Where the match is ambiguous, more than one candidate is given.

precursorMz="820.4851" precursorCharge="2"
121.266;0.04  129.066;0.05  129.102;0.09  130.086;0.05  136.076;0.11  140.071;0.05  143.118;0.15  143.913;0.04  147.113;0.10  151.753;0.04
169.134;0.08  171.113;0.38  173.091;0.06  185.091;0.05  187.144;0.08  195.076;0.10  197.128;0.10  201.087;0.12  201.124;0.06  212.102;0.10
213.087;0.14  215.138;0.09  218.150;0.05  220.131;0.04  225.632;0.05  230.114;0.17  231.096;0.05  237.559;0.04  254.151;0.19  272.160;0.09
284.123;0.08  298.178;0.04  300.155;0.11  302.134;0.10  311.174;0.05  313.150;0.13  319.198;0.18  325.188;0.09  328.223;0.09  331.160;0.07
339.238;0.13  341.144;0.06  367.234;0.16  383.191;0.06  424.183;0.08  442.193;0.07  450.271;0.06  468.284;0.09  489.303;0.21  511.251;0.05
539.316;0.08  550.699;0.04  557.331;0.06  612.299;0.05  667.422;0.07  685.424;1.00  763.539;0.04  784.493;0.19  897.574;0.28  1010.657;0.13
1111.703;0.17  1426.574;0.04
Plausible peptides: {"VAETQTIIVPVGITAK": "almost certain"}
Molecular formula: C74H130N18O23
Theoretical neutral mass: 1638.9556 Da
Intensity explained: 79%
Bonds covered: 11 of 15
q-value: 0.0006
From protein: proline--tRNA ligase (PRS1, A0A229Y412)
Organism: Aspergillus fumigatus
Measured neutral mass: 1638.956 Da
Residues the ladder does not order: V1-A2, T4-Q5, P10-V11, G12-I13
Interpreted peaks:
121.266;0.04[?]  129.066;0.05[?]  129.102;0.09[y1-18]  130.086;0.05[y1-17]  136.076;0.11[?]  140.071;0.05[?]  143.118;0.15[a2]  143.913;0.04[?]  147.113;0.10[y1]  151.753;0.04[?]
169.134;0.08[internal-VP-28]  171.113;0.38[b2]  173.091;0.06[internal-TA]  185.091;0.05[?]  187.144;0.08[internal-TI-28]  195.076;0.10[?]  197.128;0.10[internal-VP]  201.087;0.12[internal-AE]  201.124;0.06[y2-17]  212.102;0.10[internal-TQ-18]
213.087;0.14[internal-ET-18]  215.138;0.09[internal-TI]  218.150;0.05[y2]  220.131;0.04[?]  225.632;0.05[?]  230.114;0.17[internal-TQ]  231.096;0.05[internal-ET]  237.559;0.04[?]  254.151;0.19[internal-PVG]  272.160;0.09[a3]
284.123;0.08[internal-AET-18]  298.178;0.04[?]  300.155;0.11[b3]  302.134;0.10[internal-AET]  311.174;0.05[?]  313.150;0.13[internal-TQT-18]  319.198;0.18[y3]  325.188;0.09[?]  328.223;0.09[internal-TII]  331.160;0.07[internal-TQT]
339.238;0.13[?]  341.144;0.06[?]  367.234;0.16[internal-PVGI]  383.191;0.06[b4-18]  424.183;0.08[?]  442.193;0.07[?]  450.271;0.06[?]  468.284;0.09[internal-PVGIT]  489.303;0.21[y5]  511.251;0.05[b5-18]
539.316;0.08[internal-PVGITA]  550.699;0.04[?]  557.331;0.06[?]  612.299;0.05[b6-18]  667.422;0.07[?]  685.424;1.00[y7]  763.539;0.04[?]  784.493;0.19[y8]  897.574;0.28[y9]  1010.657;0.13[y10]
1111.703;0.17[y11]  1426.574;0.04[?]

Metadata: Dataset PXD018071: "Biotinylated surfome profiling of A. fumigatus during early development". The sample comes from Aspergillus fumigatus CEA10. Sample conditions: strain: CEA10; extract: SDS buffer extract. Protein cleavage by trypsin. Analysis was carried out on Q Exactive HF.